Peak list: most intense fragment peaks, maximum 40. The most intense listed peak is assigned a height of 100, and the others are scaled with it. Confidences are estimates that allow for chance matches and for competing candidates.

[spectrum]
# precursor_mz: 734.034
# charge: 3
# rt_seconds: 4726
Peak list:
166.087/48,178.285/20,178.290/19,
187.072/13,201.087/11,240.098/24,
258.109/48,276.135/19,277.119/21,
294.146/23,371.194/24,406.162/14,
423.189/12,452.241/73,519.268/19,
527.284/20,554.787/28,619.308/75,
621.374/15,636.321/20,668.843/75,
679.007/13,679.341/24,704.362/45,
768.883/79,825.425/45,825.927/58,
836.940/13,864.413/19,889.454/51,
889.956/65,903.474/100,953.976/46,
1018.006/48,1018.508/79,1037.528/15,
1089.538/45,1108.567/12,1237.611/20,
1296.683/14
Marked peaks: 166.09 y1+; 294.15 y2+; 423.19 y3+; 864.41 y7+; 621.37 b5+; 1037.53 b9+; 519.27 b9++; 1108.57 b10+; 554.79 b10++; 1237.61 b11+; 619.31 b11++; 668.84 b12++; 704.36 b13++; 768.88 b14++; 825.43 b15++; 889.45 b16++; 953.98 b17++; 1018.01 b18++; 276.14 y2-H2O+; 277.12 y2-NH3+; 406.16 y3-NH3+; 201.09 internal EA; 240.10 internal QE-H2O; 258.11 internal QE; 371.19 internal EIQ; 825.93 b15++ 13C; 889.96 b16++ 13C; 1018.51 b18++ 13C
Proposed sequence: KHEIISEAEAEVAEIQEQF (confident, 99%)
Mods: none; Molecular formula: C96H150N24O35; Bonds covered: 11 of 18; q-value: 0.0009; From protein: DNA-directed RNA polymerase subunit beta' (rpoC, P0A8T8); Taxon: Escherichia coli

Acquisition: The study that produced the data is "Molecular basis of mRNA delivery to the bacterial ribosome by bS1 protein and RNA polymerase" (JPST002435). Sample organism: Escherichia coli. Conditions of this sample: fraction: peptide SEC fraction 8. The enzyme used for digestion was trypsin. Tandem mass spectra were obtained on Orbitrap Fusion Lumos by means of HCD fragmentation.